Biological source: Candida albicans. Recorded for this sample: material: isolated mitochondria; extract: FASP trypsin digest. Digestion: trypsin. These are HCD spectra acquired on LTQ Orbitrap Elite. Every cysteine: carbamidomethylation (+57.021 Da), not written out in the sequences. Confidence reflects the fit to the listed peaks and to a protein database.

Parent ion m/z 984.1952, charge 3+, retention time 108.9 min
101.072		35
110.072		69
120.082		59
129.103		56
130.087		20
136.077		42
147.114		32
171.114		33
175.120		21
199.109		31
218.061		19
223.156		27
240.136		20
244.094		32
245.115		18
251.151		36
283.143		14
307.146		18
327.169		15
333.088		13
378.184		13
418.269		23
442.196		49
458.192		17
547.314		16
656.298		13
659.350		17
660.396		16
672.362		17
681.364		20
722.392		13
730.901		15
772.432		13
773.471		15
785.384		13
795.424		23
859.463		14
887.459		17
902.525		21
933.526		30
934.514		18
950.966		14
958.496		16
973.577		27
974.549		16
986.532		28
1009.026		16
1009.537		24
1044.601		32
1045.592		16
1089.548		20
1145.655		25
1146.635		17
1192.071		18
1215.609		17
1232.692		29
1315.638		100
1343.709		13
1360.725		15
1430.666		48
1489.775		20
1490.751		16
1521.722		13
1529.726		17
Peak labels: 110.072 imm H, 120.082 imm F, 129.103 y1-H2O, 101.072 imm Q, 1044.601 y10, 147.114 y1, 933.526 b8, 1232.692 y12, 973.577 y9, 1145.655 y11, 418.269 y4, 795.424 b14 2+, 902.525 y8, 1489.775 y14, 681.364 b12 2+, 130.087 y1-NH3, 240.136 b2-H2O, 672.362 b12-H2O 2+, 547.314 y5, 660.396 y6, 1009.026 y19 2+, 773.471 y7, 1360.725 y13, 730.901 b13 2+, 859.463 b15 2+, 722.392 b13-NH3 2+, 1343.709 b12-H2O
Peptide: EKKPIHAEPPSFVEQSTAAEILETGIK at M+1, 90%
Modified residues: none
Chemical formula: C132H213N33O43
Calculated monoisotopic mass: 2948.5495 Da
Bonds covered: 14 of 26
Species: Candida albicans
Observed mass: 2949.564 Da (M+1 peak)
Order not shown by the fragments: E1-E8, P9-F12, T24-I26